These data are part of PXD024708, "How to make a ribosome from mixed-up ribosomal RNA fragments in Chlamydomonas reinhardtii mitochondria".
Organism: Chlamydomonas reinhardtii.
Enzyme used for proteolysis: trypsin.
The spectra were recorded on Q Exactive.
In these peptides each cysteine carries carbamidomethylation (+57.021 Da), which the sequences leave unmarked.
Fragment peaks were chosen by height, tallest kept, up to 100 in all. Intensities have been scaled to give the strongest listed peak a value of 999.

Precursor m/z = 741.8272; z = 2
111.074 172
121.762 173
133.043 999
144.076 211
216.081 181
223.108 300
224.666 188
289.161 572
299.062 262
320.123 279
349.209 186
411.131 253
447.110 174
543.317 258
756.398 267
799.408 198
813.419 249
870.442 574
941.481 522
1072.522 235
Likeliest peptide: SYCMAGGPAALDGGR [90%]
Error: +0.5 ppm | Share of listed intensity explained: 64% | Protein match: Uncharacterized protein (CHLRE_14g615450v5, A0A2K3CXJ4) | Protein positions: 487-501 | Organism: Chlamydomonas reinhardtii | Measured neutral mass: 1481.640 Da | Order not shown by the fragments: S1-C3, P8-D12, G13-R15
Fragment matches: y3 289.161 | y8 756.398 | y9 813.419 | y10 870.442 | y11 941.481 | y12 1072.522 | b3 411.131 | a2 223.108 | imm(C(cam)) 133.043